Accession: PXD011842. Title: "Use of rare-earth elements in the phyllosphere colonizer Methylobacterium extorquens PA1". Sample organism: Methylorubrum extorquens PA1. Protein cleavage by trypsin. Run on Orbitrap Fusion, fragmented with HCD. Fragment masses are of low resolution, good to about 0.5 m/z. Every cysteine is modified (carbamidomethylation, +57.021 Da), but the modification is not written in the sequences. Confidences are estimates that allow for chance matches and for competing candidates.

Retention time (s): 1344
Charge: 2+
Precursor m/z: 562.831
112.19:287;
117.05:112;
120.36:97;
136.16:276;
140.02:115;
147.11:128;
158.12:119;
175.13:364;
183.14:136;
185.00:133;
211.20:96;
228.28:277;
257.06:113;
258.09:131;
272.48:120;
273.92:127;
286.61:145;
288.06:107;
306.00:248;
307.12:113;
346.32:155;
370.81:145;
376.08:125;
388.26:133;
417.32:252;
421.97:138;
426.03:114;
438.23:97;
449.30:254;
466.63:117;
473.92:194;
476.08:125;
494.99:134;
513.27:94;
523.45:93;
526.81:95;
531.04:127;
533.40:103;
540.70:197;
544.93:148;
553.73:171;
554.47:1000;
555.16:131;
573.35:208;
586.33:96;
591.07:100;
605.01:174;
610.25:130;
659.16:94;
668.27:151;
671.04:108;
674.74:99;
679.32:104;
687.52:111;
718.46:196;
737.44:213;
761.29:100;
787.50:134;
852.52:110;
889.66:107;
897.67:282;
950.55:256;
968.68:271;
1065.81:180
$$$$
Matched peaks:
y1-NH3 158.12
y1 175.13
b2-NH3 211.20
b2 228.28
y4 388.26
b4 438.23
y9²⁺ 449.30
b5-H2O 533.40
y7 687.52
b7 737.44
y9 897.67
b10 950.55
y10 968.68
Possible identities:
1) RAPIIGEAAAR, 99%
Modified residues: none; Calculated monoisotopic mass: 1123.6462 Da; Share of listed intensity explained: 24%; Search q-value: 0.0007; Neutral mass: 1123.647 Da; Order not fixed by the main ion series: P3-I4, I5-E7